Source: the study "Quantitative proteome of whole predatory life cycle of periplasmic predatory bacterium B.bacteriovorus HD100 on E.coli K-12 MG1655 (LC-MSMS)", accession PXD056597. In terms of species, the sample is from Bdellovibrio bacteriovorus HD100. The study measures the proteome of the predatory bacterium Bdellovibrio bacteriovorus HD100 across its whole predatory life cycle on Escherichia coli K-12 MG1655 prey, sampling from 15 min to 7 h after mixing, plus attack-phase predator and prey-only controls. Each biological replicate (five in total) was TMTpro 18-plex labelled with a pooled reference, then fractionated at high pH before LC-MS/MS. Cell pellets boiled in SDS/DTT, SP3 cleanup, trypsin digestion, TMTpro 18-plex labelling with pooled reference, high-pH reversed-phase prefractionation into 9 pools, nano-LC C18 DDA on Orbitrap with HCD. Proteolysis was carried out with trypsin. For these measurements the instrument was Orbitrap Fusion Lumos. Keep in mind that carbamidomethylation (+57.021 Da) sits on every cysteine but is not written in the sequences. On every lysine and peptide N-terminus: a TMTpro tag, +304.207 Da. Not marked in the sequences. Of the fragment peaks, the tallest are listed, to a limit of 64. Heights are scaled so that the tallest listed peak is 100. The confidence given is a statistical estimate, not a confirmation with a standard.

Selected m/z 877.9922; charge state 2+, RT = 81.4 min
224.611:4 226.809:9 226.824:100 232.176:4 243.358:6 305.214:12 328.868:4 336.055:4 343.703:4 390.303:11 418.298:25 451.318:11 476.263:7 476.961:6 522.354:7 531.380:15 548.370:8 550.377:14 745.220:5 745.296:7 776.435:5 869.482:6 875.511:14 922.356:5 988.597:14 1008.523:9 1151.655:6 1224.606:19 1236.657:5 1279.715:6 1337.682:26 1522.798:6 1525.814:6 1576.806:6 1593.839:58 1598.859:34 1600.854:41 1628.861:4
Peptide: LISEQIYQIGMR, probability 99%
Mods: only the fixed ones
Molecular formula: C72[13C]7H132N18[15N]2O22S
Cleavages seen: 7 of 11
Source protein: ABC transporter, permease protein (Bd3411, Q6MHX3)
Stretches of unproven order: S3-E4, I9-R12
Fragment ions: 476.263 y(4), 1008.523 y(8), 1224.606 y(10), 1337.682 y(11), 418.298 b(1), 531.380 b(2), 875.511 b(5), 988.597 b(6), 1151.655 b(7), 1279.715 b(8), 390.303 a(1), 869.482 precursor-17^2, 305.214 tag ion